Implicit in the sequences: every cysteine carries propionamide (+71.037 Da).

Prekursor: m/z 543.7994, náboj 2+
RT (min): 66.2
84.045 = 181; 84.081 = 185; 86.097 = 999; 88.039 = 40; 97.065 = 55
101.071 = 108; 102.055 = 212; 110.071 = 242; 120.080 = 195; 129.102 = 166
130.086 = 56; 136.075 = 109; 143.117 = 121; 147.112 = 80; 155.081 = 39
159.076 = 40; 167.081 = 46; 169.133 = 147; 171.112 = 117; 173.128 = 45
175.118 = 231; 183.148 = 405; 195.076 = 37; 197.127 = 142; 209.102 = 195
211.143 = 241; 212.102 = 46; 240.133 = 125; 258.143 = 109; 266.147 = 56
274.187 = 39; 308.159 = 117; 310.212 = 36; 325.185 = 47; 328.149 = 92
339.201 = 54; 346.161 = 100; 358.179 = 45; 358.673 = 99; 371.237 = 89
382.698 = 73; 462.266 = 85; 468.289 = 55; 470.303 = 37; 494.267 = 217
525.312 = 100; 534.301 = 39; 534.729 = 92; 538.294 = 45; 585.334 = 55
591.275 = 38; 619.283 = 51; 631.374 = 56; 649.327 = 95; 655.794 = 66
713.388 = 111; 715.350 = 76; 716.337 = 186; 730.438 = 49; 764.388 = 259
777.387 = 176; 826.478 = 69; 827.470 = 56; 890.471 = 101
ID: VPLQDLM(+15.99)VR, probability 90%
Modifications: oxidation on M7; Elemental formula: C47H83N13O14S; Intensity explained: 39%; Bond coverage: 7 of 8; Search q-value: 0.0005; Protein: Aspartyl aminopeptidase (DNPEP, Q9ULA0); Protein positions: 410-418; Neutral mass: 1085.584 Da; Order taken from the database: L6-M7
Peak labels: 84.05: immonium Q-NH3; 86.10: immonium L/I; 88.04: immonium D; 101.07: immonium Q; 169.13: a(2); 175.12: y(1); 197.13: b(2); 274.19: y(2); 310.21: b(3); 339.20: internal PLQ; 462.27: y(8)-CH4SO²⁺; 470.30: y(4)-CH4SO; 494.27: y(8)²⁺; 534.30: y(4); 585.33: y(5)-CH4SO; 649.33: y(5); 713.39: y(6)-CH4SO; 777.39: y(6); 826.48: y(7)-CH4SO; 890.47: y(7)

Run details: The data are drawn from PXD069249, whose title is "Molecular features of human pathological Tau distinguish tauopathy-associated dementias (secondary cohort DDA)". This one is from Homo sapiens. The sample: material: brain tissue, Brodmann area 39; extract: sarkosyl-insoluble fraction; clinical group: corticobasal degeneration. enzyme=trypsin. Instrument: Q Exactive HF; fragmentation: HCD.